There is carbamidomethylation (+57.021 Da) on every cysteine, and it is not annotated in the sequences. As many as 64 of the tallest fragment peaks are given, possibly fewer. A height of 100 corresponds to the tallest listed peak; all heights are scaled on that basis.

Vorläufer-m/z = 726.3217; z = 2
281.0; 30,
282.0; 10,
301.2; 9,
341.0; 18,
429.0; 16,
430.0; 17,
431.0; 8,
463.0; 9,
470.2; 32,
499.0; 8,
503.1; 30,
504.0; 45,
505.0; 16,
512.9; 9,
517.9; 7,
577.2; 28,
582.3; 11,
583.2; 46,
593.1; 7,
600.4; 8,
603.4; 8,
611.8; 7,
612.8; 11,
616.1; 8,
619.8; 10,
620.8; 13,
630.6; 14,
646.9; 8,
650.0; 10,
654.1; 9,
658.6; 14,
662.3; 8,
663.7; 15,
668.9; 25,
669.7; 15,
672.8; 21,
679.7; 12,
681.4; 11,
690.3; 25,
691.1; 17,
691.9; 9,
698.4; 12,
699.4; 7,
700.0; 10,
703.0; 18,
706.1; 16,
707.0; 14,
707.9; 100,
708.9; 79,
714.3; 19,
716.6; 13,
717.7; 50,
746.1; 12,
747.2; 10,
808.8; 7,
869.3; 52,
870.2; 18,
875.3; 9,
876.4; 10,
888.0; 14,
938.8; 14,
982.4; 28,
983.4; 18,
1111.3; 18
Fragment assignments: 463.0 (y4); 577.2 (y5); 706.1 (y6); 869.3 (y7); 982.4 (y8); 1111.3 (y9); 668.9 (y11^2); 341.0 (b3); 470.2 (b4); 583.2 (b5); 746.1 (b6); 875.3 (b7); 870.2 (y7 M+1); 983.4 (y8 M+1)
Sequence: DPQELYENSNSR
Probability: 99%
PTMs: none | Formula: C59H90N18O25 | Monoisotopic mass: 1450.6325 Da | Explained intensity: 28% | Backbone bonds with an ion: 7 of 11 | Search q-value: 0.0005 | From protein: Uncharacterized protein (A0A220K8I5) | Observed mass: 1450.629 Da

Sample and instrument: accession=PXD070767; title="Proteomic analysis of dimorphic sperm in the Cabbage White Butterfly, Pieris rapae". The sample was prepared from Pieris rapae rapae. Sample conditions: health: wild-caught adult male. The peptides come from proteins digested with trypsin. MS instrument: Orbitrap Fusion Lumos | fragmentation: CID. Fragment tolerance: 0.5 m/z.